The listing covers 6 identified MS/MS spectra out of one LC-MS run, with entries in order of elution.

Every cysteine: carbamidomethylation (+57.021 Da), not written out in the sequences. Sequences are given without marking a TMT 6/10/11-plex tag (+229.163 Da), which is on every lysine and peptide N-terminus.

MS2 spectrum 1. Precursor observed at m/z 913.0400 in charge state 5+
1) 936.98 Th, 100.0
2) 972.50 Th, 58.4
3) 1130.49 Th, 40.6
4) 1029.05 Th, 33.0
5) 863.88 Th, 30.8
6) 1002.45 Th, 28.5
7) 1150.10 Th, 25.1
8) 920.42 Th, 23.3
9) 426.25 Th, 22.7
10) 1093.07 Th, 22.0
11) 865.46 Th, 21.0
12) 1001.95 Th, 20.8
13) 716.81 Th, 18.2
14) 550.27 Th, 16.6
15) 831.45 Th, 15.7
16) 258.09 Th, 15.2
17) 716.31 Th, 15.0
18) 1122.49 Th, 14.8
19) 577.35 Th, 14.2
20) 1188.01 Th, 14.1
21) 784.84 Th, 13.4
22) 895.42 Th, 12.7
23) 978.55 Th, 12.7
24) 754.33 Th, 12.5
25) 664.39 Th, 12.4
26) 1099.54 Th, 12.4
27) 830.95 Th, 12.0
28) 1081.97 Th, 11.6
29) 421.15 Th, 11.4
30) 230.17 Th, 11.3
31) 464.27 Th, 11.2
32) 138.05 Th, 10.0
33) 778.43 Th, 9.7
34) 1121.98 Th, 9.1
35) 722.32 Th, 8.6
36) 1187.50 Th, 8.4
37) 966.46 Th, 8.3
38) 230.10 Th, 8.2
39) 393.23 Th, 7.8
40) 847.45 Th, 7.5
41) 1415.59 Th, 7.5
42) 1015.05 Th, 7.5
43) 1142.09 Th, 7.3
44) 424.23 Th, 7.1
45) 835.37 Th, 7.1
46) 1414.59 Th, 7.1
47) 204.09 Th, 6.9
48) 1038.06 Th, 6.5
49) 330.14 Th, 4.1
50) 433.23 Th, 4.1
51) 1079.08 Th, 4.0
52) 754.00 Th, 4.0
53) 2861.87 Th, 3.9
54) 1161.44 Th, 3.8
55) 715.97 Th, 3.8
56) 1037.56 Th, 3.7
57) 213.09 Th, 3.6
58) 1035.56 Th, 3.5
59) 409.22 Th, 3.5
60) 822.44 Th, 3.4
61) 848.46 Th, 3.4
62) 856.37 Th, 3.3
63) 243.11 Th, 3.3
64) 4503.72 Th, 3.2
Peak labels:
| m/z | ion |
|---|---|
| 213.09 | internal PD |
| 230.10 | internal PC-CO |
| 230.17 | intact tag |
| 243.11 | internal QN |
| 258.09 | internal PC |
| 393.23 | b1 |
| 409.22 | y4-NH3 |
| 421.15 | internal PCY |
| 426.25 | y4 |
| 464.27 | b2 |
| 550.27 | y10++ |
| 577.35 | b3 |
| 664.39 | b4 |
| 716.31 | y13++ |
| 716.81 | y13++ 13C |
| 754.00 | y20+++ |
| 754.33 | y20+++ 13C |
| 778.43 | b5 |
| 784.84 | y14++ |
| 822.44 | b14-NH3++ |
| 830.95 | b14++ |
| 831.45 | b14++ 13C |
| 835.37 | y15++ |
| 847.45 | b6-H2O |
| 863.88 | y16++ |
| 865.46 | b6 |
| 920.42 | y17++ |
| 936.98 | b16++ |
| 972.50 | b17++ |
| 978.55 | b7 |
| 1001.95 | y18++ |
| 1002.45 | y18++ 13C |
| 1029.05 | b18++ |
| 1035.56 | b8 |
| 1081.97 | y19++ |
| 1093.07 | b19++ |
| 1099.54 | y10 |
| 1121.98 | y20-NH3++ |
| 1122.49 | y20-NH3++ 13C |
| 1130.49 | y20++ |
| 1150.10 | b20++ |
| 1187.50 | y21++ |
| 1188.01 | y21++ 13C |
| 1414.59 | y13-NH3 |
| 1415.59 | y13-NH3 13C |
Candidates, best first:
  YALSNSIGPVREGSPDALQNPCYIGTHGCDTNAACRPGPR with an M+3 precursor	0.95

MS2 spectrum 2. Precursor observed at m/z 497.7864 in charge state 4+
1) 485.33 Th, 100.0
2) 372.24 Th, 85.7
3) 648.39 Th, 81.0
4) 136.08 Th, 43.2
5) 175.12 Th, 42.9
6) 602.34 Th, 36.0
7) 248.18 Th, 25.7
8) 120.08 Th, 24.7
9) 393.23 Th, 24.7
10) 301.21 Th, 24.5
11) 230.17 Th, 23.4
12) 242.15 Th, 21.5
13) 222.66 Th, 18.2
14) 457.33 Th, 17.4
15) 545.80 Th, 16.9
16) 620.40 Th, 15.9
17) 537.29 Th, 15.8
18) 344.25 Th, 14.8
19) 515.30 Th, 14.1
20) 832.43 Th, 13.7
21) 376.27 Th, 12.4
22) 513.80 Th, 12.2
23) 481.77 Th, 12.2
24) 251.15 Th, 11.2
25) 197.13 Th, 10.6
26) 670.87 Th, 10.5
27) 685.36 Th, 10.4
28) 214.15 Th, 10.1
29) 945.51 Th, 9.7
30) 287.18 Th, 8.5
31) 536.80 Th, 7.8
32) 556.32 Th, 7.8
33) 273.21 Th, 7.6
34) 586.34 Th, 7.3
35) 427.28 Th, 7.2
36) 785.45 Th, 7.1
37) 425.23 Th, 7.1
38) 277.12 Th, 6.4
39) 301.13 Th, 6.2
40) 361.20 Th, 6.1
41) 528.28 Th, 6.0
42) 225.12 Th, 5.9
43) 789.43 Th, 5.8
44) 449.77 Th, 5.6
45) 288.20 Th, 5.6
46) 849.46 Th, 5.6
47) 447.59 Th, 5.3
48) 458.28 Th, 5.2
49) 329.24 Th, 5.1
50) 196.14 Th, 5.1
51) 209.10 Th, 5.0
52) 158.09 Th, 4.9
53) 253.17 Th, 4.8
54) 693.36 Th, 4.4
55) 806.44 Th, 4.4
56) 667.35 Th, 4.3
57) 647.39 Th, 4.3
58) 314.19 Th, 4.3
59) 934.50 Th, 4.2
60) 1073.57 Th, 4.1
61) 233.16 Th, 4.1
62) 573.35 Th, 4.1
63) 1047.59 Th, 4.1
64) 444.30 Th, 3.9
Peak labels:
| m/z | ion |
|---|---|
| 120.08 | imm(F) |
| 136.08 | imm(Y) |
| 158.09 | y1-NH3 |
| 175.12 | y1 |
| 214.15 | internal LQ-CO |
| 222.66 | y3++ |
| 230.17 | intact tag |
| 242.15 | internal LQ |
| 251.15 | internal HL |
| 273.21 | a1 |
| 277.12 | internal FE |
| 287.18 | y4++ |
| 301.13 | internal YH |
| 301.21 | b1 |
| 314.19 | y2-NH3 |
| 344.25 | a2 |
| 372.24 | b2 |
| 393.23 | b5++ |
| 425.23 | y6++ |
| 427.28 | y3-NH3 |
| 444.30 | y3 |
| 447.59 | y10+++ |
| 449.77 | b6++ |
| 457.33 | a3 |
| 481.77 | y7++ |
| 485.33 | b3 |
| 513.80 | b7++ |
| 536.80 | y8-H2O++ |
| 537.29 | y8-NH3++ |
| 545.80 | y8++ |
| 556.32 | y4-NH3 |
| 573.35 | y4 |
| 602.34 | y9++ |
| 620.40 | a4 |
| 648.39 | b4 |
| 670.87 | y10++ |
| 685.36 | y5-NH3 |
| 785.45 | b5 |
| 832.43 | y6-NH3 |
| 849.46 | y6 |
| 945.51 | y7-NH3 |
| 1073.57 | y8-NH3 |
Candidates, best first:
  AAIYHLQLFEELRR	0.99

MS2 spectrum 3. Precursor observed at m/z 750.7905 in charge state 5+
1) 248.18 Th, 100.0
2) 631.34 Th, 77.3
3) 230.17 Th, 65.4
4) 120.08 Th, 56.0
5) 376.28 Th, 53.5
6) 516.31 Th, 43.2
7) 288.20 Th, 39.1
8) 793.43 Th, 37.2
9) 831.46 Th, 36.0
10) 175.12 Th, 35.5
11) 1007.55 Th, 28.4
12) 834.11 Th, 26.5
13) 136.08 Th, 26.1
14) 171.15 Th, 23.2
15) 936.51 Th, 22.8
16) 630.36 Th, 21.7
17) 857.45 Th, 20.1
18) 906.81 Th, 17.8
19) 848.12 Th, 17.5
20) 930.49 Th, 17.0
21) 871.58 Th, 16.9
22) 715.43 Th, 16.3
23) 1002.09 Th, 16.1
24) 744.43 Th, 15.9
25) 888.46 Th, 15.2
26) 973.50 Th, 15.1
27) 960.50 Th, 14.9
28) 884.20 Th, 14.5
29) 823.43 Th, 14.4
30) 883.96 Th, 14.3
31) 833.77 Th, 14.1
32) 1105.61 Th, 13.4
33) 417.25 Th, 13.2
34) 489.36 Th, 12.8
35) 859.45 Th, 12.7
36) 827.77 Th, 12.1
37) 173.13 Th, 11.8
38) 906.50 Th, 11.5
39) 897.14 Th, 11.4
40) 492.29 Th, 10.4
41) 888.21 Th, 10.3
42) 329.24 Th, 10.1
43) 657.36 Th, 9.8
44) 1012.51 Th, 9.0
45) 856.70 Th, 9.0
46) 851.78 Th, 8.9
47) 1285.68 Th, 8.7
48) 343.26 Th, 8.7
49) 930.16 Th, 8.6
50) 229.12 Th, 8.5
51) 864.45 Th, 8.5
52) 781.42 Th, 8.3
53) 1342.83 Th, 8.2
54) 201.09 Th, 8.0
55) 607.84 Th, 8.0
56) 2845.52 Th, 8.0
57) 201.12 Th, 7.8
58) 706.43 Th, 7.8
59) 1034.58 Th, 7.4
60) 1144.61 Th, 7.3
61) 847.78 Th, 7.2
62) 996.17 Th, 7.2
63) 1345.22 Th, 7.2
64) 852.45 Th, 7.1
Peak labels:
| m/z | ion |
|---|---|
| 120.08 | imm(F) |
| 136.08 | imm(Y) |
| 175.12 | y1 |
| 230.17 | intact tag |
| 288.20 | y2 |
| 329.24 | b1 |
| 417.25 | y3 |
| 516.31 | y4 |
| 631.34 | y5 |
| 744.43 | y6 |
| 831.46 | y7 |
| 833.77 | b20+++ |
| 834.11 | b20+++ 13C |
| 857.45 | b21+++ |
| 859.45 | b12++ |
| 930.16 | b23+++ |
| 930.49 | y17-NH3++ |
| 960.50 | y8 |
| 1285.68 | b21++ |
Candidates, best first:
  VVQQEVVRYEEEPGLRAEASAFAESIDVELR with an M+2 precursor	0.85

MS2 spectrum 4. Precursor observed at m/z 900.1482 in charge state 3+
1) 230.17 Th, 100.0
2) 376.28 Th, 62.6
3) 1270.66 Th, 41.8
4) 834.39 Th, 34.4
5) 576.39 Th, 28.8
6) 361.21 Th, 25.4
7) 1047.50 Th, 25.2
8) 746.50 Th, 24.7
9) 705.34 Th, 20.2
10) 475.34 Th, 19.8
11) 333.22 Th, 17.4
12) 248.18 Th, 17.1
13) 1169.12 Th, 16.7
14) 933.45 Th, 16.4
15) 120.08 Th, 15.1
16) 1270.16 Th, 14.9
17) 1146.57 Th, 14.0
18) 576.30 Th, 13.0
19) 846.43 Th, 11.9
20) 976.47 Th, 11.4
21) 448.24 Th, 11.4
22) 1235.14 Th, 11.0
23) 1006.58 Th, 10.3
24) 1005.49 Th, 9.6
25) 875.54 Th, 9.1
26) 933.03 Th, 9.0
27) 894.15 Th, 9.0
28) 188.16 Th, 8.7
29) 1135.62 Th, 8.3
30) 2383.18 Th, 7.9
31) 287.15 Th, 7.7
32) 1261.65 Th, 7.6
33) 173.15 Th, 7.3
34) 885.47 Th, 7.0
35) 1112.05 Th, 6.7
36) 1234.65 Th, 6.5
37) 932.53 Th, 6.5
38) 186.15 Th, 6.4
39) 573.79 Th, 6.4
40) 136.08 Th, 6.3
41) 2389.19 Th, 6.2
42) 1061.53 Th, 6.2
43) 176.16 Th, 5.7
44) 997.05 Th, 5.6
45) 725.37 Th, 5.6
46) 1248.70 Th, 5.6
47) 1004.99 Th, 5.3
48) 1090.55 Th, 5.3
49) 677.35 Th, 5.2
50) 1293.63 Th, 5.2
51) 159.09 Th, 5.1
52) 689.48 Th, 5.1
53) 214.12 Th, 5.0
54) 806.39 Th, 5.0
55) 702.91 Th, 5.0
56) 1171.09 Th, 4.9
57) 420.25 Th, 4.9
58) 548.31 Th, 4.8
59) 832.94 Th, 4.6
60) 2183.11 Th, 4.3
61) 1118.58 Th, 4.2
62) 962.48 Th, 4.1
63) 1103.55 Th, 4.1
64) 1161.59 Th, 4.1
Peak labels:
| m/z | ion |
|---|---|
| 120.08 | imm(F) |
| 214.12 | internal VN |
| 230.17 | intact tag |
| 333.22 | a1 |
| 361.21 | b1 |
| 376.28 | y1 |
| 420.25 | a2 |
| 448.24 | b2 |
| 475.34 | y2 |
| 548.31 | a3 |
| 576.30 | b3 |
| 576.39 | y3 |
| 677.35 | a4 |
| 689.48 | y4 |
| 702.91 | y10++ |
| 705.34 | b4 |
| 725.37 | b10++ |
| 746.50 | y5 |
| 806.39 | a5 |
| 834.39 | b5 |
| 846.43 | b12++ |
| 875.54 | y6 |
| 894.15 | precursor-NH3+++ |
| 932.53 | y14++ |
| 933.03 | y14++ 13C |
| 933.45 | b6 |
| 976.47 | b14++ |
| 997.05 | y15++ |
| 1004.99 | b15++ |
| 1005.49 | b15++ 13C |
| 1006.58 | y7 |
| 1047.50 | b7 |
| 1061.53 | b16++ |
| 1112.05 | b17++ |
| 1118.58 | a8 |
| 1135.62 | y8 |
| 1146.57 | b8 |
| 1161.59 | b18++ |
| 1169.12 | y18++ |
| 1248.70 | y9 |
| 1293.63 | b9 |
Candidates, best first:
  MSQEEVNVFRLEMEGITVK with an M+1 precursor	0.99

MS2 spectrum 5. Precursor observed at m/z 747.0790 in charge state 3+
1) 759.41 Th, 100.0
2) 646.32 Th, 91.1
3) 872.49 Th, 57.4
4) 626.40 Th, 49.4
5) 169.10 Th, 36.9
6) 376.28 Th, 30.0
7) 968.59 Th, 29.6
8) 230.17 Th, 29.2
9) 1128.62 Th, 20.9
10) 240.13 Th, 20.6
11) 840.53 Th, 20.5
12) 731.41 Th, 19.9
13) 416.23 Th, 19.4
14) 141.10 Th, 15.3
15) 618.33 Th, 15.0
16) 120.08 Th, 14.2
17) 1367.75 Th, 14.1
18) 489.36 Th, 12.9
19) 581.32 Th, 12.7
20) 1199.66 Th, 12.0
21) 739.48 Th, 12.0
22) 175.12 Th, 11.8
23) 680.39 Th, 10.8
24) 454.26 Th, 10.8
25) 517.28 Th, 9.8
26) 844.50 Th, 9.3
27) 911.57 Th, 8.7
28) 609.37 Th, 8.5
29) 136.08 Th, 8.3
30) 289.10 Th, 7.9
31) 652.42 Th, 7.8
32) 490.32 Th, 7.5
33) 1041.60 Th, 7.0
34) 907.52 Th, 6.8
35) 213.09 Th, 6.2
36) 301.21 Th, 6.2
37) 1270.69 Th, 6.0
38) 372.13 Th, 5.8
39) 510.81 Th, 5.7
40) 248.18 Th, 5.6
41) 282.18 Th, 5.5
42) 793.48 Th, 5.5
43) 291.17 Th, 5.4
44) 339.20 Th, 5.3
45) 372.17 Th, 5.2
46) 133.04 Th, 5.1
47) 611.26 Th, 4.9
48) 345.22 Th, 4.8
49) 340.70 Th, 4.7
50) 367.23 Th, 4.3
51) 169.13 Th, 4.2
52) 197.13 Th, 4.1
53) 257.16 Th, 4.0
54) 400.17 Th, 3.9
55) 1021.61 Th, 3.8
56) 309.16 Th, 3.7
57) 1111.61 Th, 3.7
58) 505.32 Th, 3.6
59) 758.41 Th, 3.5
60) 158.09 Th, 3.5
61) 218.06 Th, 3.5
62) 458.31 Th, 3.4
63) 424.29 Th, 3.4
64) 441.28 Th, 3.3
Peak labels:
| m/z | ion |
|---|---|
| 133.04 | imm(C(cam)) |
| 141.10 | internal PA-CO |
| 158.09 | y1-NH3 |
| 169.10 | internal PA |
| 175.12 | y1 |
| 218.06 | internal CG |
| 230.17 | intact tag |
| 240.13 | internal PAA |
| 282.18 | internal IPA |
| 289.10 | internal ACG |
| 301.21 | b1 |
| 339.20 | internal PALG |
| 345.22 | y3 |
| 400.17 | internal PAAC |
| 416.23 | b2 |
| 441.28 | y4-NH3 |
| 458.31 | y4 |
| 517.28 | b3 |
| 609.37 | y6-NH3 |
| 618.33 | a4 |
| 626.40 | y6 |
| 646.32 | b4 |
| 731.41 | a5 |
| 739.48 | y7 |
| 759.41 | b5 |
| 840.53 | y8 |
| 844.50 | a6 |
| 872.49 | b6 |
| 911.57 | y9 |
| 968.59 | y10 |
| 1128.62 | y11 |
| 1199.66 | y12 |
| 1270.69 | y13 |
| 1367.75 | y14 |
Candidates, best first:
  ADTELIPAACGATLPALGLR	0.99

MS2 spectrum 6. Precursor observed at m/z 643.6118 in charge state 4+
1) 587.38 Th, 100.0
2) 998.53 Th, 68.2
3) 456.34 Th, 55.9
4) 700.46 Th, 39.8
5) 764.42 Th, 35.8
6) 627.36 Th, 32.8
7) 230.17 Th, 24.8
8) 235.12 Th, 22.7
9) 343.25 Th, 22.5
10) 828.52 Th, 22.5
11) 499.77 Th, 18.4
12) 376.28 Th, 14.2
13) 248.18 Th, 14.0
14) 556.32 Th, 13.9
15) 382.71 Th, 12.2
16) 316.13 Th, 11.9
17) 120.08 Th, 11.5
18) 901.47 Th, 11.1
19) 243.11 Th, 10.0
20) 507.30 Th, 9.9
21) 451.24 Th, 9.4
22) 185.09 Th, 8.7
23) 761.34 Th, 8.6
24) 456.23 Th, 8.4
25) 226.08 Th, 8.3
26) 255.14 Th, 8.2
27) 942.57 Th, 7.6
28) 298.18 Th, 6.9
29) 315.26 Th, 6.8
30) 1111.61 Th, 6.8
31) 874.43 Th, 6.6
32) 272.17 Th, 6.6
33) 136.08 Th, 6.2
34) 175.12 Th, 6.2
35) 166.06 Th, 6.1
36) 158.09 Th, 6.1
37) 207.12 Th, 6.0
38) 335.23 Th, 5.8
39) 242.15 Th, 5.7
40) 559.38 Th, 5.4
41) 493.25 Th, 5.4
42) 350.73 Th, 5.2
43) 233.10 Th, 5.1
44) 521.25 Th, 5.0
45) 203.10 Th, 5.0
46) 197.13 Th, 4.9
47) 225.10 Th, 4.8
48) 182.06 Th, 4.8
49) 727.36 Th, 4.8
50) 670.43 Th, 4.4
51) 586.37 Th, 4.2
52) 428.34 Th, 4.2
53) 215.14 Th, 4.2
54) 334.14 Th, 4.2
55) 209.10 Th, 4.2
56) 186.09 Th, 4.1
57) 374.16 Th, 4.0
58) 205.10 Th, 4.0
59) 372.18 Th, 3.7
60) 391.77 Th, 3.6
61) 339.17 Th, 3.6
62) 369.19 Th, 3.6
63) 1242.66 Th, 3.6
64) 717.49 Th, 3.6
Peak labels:
| m/z | ion |
|---|---|
| 158.09 | y1-NH3 |
| 175.12 | y1 |
| 185.09 | internal TT-H2O |
| 186.09 | internal NA |
| 197.13 | internal LT-H2O |
| 203.10 | internal TT |
| 205.10 | internal TM-CO |
| 207.12 | internal PH-CO |
| 209.10 | internal HA |
| 215.14 | internal LT |
| 230.17 | intact tag |
| 233.10 | internal TM |
| 235.12 | internal PH |
| 242.15 | internal LQ |
| 243.11 | internal QN |
| 255.14 | y2-NH3 |
| 272.17 | y2 |
| 315.26 | a1 |
| 316.13 | internal TTM-H2O |
| 334.14 | internal TTM |
| 343.25 | b1 |
| 369.19 | y3-NH3 |
| 372.18 | internal PHH |
| 382.71 | y7++ |
| 428.34 | a2 |
| 451.24 | y8++ |
| 456.34 | b2 |
| 499.77 | y9++ |
| 556.32 | y5 |
| 559.38 | a3 |
| 587.38 | b3 |
| 627.36 | y6 |
| 700.46 | b4 |
| 764.42 | y7 |
| 828.52 | b5 |
| 901.47 | y8 |
| 942.57 | b6 |
| 998.53 | y9 |
| 1111.61 | y10 |
| 1242.66 | y11 |
Candidates, best first:
  LLMLQNALTTMLPHHAGLNPR with an M+1 precursor	0.99

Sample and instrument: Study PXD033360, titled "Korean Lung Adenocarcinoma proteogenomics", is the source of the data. The sample is from Homo sapiens. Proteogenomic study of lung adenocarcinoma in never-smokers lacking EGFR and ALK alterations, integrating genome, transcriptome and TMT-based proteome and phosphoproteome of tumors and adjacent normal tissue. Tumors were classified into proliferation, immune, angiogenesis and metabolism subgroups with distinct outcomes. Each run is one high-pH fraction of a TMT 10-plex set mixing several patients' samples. Experimental condition: material: lung tissue; clinical group: never-smoker lung adenocarcinoma without EGFR or ALK alteration; extract: tryptic peptides, high-pH reversed-phase fraction, global proteome; fraction: 20. Proteins were digested with trypsin. Measured on Q Exactive (HCD).